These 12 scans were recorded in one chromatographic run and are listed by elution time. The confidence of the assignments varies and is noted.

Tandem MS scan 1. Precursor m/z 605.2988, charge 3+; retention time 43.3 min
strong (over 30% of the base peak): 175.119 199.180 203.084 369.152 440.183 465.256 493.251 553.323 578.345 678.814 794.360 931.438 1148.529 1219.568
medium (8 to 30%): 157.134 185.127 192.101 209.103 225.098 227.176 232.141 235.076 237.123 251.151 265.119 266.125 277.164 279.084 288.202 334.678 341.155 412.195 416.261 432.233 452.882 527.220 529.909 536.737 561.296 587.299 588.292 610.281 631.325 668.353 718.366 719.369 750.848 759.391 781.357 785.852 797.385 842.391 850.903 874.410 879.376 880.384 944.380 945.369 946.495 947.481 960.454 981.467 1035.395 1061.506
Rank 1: ILSGSHASTYEDHQLR (confidence 99%)
Share of listed intensity explained: 55%
Stretches of unproven order: G4-S5
Assigned peaks:
199.180	a(2)
1148.529	y(9)
553.323	y(4)
794.360	y(14)^2+
175.119	y(1)
1219.568	y(10)
369.152	internal SGSH
678.814	y(11)^2+
960.454	y(7)
1061.506	y(8)
237.123	internal TY-CO
668.353	y(5)
227.176	b(2)
797.385	y(6)
416.261	y(3)
529.909	y(14)^3+
850.903	y(15)^2+
277.164	y(4)^2+
209.103	internal HA
266.125	internal HQ
750.848	y(13)^2+
288.202	y(2)
225.098	internal SH
785.852	y(14)-NH3^2+
265.119	internal TY
842.391	y(15)-NH3^2+
610.281	y(10)^2+
334.678	y(5)^2+

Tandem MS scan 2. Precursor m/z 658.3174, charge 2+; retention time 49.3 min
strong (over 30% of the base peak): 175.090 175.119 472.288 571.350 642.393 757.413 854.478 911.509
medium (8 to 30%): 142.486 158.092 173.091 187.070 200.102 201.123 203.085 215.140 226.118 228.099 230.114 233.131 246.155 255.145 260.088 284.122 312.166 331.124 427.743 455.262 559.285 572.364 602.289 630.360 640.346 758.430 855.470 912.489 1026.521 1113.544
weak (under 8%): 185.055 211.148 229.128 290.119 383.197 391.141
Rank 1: AMSDGPN(+0.98)AVPLSR (confidence 99%)
Share of listed intensity explained: 69%
Stretches of unproven order: A1-M2, P10-S12
Assigned peaks:
472.288	y(4)
175.090	a(2)
642.393	y(6)
757.413	y(7)
175.119	y(1)
854.478	y(8)
911.509	y(9)
571.350	y(5)
203.085	b(2)
427.743	y(8)^2+
1113.544	y(11)
455.262	y(4)-NH3
1026.521	y(10)
260.088	internal SDG
158.092	y(1)-NH3
284.122	internal PN(+0.98)A
187.070	internal N(+0.98)A
201.123	internal LS
290.119	b(3)

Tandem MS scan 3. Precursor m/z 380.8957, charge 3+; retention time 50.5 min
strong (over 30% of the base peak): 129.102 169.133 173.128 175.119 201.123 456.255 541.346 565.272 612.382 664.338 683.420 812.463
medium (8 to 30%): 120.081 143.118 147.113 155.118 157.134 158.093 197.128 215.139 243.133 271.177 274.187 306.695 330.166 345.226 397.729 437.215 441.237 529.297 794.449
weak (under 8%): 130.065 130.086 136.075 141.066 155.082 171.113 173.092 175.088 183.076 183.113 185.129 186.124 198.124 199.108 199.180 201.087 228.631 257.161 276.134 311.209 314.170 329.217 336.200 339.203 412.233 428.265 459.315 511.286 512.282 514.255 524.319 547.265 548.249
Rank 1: KSLEAAIT(-18.01)AVR (confidence 90%)
Share of listed intensity explained: 71%
Stretches of unproven order: K1-L3
Assigned peaks:
173.128	internal SL-CO
541.346	y(5)
612.382	y(6)
175.119	y(1)
683.420	y(7)
812.463	y(8)
201.123	internal SL
169.133	internal IT(-18.01)-CO
197.128	internal IT(-18.01)
306.695	y(6)^2+
274.187	y(2)
243.133	internal LE
157.134	internal AI-CO
271.177	y(5)^2+
330.166	internal SLE
158.093	y(1)-NH3
529.297	b(5)
143.118	internal AV-CO
397.729	y(8)-H2O^2+
215.139	internal LE-CO
345.226	y(3)
441.237	b(4)-NH3
794.449	y(8)-H2O
428.265	y(4)
198.124	b(2)-H2O
329.217	b(3)
257.161	y(2)-NH3
171.113	internal AV
183.076	internal EA-H2O
511.286	b(5)-H2O
201.087	internal EA
155.082	internal T(-18.01)A
199.108	b(2)-NH3
311.209	b(3)-H2O
524.319	y(5)-NH3
185.129	internal AI
173.092	internal EA-CO
339.203	internal AAIT(-18.01)
183.113	internal SL-H2O
314.170	internal LEA

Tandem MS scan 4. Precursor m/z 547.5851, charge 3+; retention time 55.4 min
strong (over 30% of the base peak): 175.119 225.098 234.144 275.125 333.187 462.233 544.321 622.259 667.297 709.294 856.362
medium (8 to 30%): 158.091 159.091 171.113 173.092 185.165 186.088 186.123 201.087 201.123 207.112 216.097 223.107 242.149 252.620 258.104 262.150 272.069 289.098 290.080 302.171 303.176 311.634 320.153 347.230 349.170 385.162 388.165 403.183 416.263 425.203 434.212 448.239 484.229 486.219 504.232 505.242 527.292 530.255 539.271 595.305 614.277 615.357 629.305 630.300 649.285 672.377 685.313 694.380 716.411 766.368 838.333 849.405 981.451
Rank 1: LGAEQDAVFSC(+57.02)EASR with an M+1 precursor (confidence 99%)
Share of listed intensity explained: 45%
Stretches of unproven order: L1-G2, E4-D6
Assigned peaks:
709.294	y(6)
856.362	y(7)
175.119	y(1)
622.259	y(5)
462.233	y(4)
667.297	b(7)-H2O
333.187	y(3)
614.277	b(6)
272.069	internal C(+57.02)E-H2O
685.313	b(7)
158.091	y(1)-NH3
766.368	b(8)-H2O
262.150	y(2)
171.113	b(2)
242.149	b(3)
223.107	y(4)-NH3^2+
173.092	internal AE-CO
290.080	internal C(+57.02)E
201.087	internal AE
311.634	y(5)^2+

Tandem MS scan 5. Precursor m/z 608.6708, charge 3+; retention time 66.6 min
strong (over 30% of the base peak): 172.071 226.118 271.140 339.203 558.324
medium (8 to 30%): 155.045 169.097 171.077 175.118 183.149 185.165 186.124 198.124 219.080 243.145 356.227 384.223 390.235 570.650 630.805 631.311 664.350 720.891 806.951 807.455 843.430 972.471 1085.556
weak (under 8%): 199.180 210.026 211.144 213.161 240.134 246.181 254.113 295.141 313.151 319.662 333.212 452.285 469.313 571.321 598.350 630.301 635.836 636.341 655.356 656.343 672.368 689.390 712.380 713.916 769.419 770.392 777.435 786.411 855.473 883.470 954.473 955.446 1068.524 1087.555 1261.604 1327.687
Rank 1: GNVILGK(+57.02)LEGNNPAGSVK (confidence 90%)
Share of listed intensity explained: 67%
Stretches of unproven order: G1-N2, P13-A14, V17-K18
Assigned peaks:
172.071	b(2)
226.118	internal PAG
271.140	b(3)
558.324	y(6)
1085.556	y(11)
972.471	y(10)
843.430	y(9)
720.891	y(14)^2+
155.045	b(2)-NH3
169.097	internal PA
664.350	y(13)^2+
243.145	a(3)
356.227	a(4)
390.235	y(4)
185.165	internal VI-CO
384.223	b(4)
777.435	y(15)^2+
672.368	y(7)
712.380	y(14)-NH3^2+
246.181	y(2)
469.313	internal ILGK(+57.02)
213.161	internal VI
636.341	y(12)^2+ isotope
1068.524	y(11)-NH3
1327.687	y(13)
955.446	y(10)-NH3
333.212	y(3)
635.836	y(12)^2+
786.411	y(8)
313.151	internal PAGS
254.113	b(3)-NH3

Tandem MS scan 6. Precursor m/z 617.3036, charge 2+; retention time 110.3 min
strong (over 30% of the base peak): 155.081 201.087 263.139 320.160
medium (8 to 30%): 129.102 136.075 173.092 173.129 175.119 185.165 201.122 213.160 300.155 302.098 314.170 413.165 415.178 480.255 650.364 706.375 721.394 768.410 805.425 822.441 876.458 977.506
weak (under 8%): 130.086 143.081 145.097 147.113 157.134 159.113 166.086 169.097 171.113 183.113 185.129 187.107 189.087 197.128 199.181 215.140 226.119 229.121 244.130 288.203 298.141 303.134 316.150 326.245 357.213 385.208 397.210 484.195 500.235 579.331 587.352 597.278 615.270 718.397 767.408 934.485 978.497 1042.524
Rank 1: AELADDVTVGPF (confidence 99%)
Share of listed intensity explained: 40%
Stretches of unproven order: A1-E2, D6-V9
Assigned peaks:
263.139	y(2)
320.160	y(3)
201.087	b(2)
173.092	a(2)
314.170	b(3)
300.155	internal LAD
302.098	internal ADD
316.150	internal DVT
166.086	y(1)
385.208	b(4)
298.141	internal DVT-H2O
357.213	a(4)
500.235	b(5)

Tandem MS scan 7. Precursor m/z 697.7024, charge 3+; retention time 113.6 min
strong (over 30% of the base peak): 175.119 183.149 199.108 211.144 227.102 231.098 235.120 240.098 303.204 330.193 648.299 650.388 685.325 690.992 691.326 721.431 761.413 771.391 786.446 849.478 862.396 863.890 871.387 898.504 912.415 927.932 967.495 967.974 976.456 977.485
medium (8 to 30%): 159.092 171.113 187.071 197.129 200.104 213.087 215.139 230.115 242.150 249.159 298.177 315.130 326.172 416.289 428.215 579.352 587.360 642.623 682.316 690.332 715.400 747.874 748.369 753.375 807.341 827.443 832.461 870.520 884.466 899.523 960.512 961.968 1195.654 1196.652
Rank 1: LN(+0.98)AQLTELTEQQAAYIGVK (confidence 90%); else LNAQ(+0.98)LTELTEQQAAYIGVK (confidence 5%)
The fragments leave the site open.
Share of listed intensity explained: 18%
Stretches of unproven order: L1-Q4, L5-E7, T9-Q11, G17-K19
Assigned peaks, taking the likeliest candidate:
721.431	y(7)
771.391	b(7)
303.204	y(3)
650.388	y(6)
849.478	y(8)
579.352	y(5)
753.375	b(7)-H2O
416.289	y(4)
960.512	y(9)-NH3
428.215	b(4)
832.461	y(15)^2+
884.466	b(8)

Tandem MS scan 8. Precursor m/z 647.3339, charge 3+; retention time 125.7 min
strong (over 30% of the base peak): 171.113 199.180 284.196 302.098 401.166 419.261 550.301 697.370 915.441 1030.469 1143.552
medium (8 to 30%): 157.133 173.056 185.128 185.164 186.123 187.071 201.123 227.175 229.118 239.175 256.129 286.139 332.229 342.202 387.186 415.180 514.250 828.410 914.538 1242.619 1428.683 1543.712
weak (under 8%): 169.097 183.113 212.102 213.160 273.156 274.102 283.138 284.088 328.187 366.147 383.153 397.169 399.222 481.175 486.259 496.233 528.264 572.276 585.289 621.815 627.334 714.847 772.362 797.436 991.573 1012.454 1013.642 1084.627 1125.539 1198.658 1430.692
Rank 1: VALLDGEVIDSMFMSKK(+57.02) (confidence 40%); else VALLDGEVIDSMFMSK(+57.02)K (confidence 35%)
The fragments leave the site open.
Assigned peaks, taking the likeliest candidate:
171.113	b(2)
1030.469	y(8)
302.098	internal DGE
1143.552	y(9)
199.180	internal LL-CO
284.196	b(3)
419.261	y(3)
915.441	y(7)
697.370	y(5)
401.166	internal DGEV
550.301	y(4)
286.139	internal LDG
1242.619	y(10)
157.133	internal AL-CO
229.118	internal LD
415.180	internal LDGE
332.229	y(2)
185.128	internal AL
187.071	internal GE
828.410	y(6)
227.175	internal LL
1543.712	y(13)
173.056	internal DG
186.123	y(1)-H2O
185.164	internal VI-CO
201.123	internal LD-CO
1428.683	y(12)
342.202	internal LLD
772.362	y(13)^2+
1012.454	y(8)-H2O
481.175	internal DSMF
1125.539	y(9)-H2O
714.847	y(12)^2+
399.222	internal LLDG
284.088	internal DGE-H2O
572.276	y(9)^2+
366.147	internal SMF
213.160	internal VI
621.815	y(10)^2+
328.187	internal VID
797.436	b(8)

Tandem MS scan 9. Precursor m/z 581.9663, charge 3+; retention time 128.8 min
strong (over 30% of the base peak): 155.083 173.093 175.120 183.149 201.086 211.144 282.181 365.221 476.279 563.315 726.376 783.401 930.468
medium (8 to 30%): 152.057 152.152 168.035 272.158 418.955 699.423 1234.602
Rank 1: AEVPLATMFGYSTSLR with an M+1 precursor (confidence 90%)
Share of listed intensity explained: 78%
Stretches of unproven order: A1-E2, V3-M8, T13-L15
Assigned peaks:
201.086	b(2)
783.401	y(7)
563.315	y(5)
930.468	y(8)
173.093	a(2)
183.149	internal PL-CO
726.376	y(6)
476.279	y(4)
282.181	internal PLA
211.144	internal PL
175.120	y(1)
272.158	a(3)

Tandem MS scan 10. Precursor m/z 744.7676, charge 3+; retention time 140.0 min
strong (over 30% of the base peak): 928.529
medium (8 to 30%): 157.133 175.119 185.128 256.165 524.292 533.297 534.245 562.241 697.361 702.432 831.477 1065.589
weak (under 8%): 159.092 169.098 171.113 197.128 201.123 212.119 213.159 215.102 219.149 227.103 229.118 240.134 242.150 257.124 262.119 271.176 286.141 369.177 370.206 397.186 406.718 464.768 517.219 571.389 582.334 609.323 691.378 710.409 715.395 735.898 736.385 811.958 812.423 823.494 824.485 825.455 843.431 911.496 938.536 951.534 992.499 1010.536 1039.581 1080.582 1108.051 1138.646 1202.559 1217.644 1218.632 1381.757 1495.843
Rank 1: AIAILQQIGWVTLKPGT(-18.01)DAVR (confidence 50%); else AIAILQQIGWVTLKPGTD(-18.01)AVR (confidence 30%)
The fragments leave the site open.
Assigned peaks, taking the likeliest candidate:
697.361	y(7)
175.119	y(1)
157.133	a(2)
185.128	b(2)
256.165	b(3)
1381.757	y(13)
1039.581	y(10)
1138.646	y(11)
369.177	internal T(-18.01)DAV
286.141	internal DAV
159.092	imm. W
825.455	y(8)
691.378	y(13)^2+
938.536	y(9)
811.958	y(15)^2+
370.206	internal LQQ

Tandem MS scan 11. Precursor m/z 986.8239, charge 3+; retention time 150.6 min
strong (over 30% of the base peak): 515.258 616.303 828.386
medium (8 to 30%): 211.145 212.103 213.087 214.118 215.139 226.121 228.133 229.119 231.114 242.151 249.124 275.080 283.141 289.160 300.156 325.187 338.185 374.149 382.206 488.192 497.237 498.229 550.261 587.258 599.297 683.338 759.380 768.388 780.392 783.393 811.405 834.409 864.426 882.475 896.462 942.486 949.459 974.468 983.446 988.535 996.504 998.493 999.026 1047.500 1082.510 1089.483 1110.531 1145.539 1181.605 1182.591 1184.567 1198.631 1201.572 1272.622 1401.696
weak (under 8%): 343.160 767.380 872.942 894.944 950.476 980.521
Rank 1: VNC(+57.02)VNPVIGATGLLEQFM(+15.99)GLPDTPENR with an M+1 precursor (confidence 90%)
Share of listed intensity explained: 39%
Stretches of unproven order: V1-N2, V4-N5, P6-V7, G9-G12, L13-F17, G19-L20, P21-D22, P24-E25, N26-R27
Assigned peaks:
828.386	y(7)
616.303	y(5)
515.258	y(4)
374.149	b(3)
998.493	y(9)
289.160	y(2)
1182.591	b(12)
783.393	b(7)
896.462	b(8)
214.118	b(2)
587.258	b(5)
249.124	y(4)-H2O^2+
1145.539	y(10)
488.192	internal NC(+57.02)VN
242.151	internal IGA
498.229	y(4)-NH3

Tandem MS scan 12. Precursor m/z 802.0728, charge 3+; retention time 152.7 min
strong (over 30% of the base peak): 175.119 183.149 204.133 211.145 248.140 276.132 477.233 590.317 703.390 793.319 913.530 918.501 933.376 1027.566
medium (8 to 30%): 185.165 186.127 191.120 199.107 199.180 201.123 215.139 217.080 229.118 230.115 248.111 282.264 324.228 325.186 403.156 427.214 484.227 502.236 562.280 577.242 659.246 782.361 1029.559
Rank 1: (+57.02)-AFWDTDASLAEINPLILTGDGK (confidence 40%)
Assigned peaks:
248.140	a(2)
913.530	y(9)
211.145	internal PL
276.132	b(2)
703.390	y(7)
933.376	b(8)-H2O
477.233	y(5)
590.317	y(6)
793.319	b(6)
1027.566	y(10)
204.133	y(2)
183.149	internal PL-CO
577.242	b(4)
325.186	internal INP
324.228	internal PLI
217.080	internal DT
215.139	internal LT
403.156	internal WDT
230.115	y(5)-H2O^2+
201.123	internal SL

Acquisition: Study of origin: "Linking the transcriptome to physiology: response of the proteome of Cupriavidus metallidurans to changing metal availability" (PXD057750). The sample was sourced from Cupriavidus metallidurans CH34. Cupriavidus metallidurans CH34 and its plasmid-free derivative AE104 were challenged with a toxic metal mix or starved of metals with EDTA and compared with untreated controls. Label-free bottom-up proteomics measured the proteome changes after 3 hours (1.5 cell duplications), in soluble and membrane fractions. Conditions of this sample: medium: Tris-buffered mineral salt medium with sodium gluconate. Protein cleavage by trypsin. Instrument: Orbitrap Exploris 480, HCD.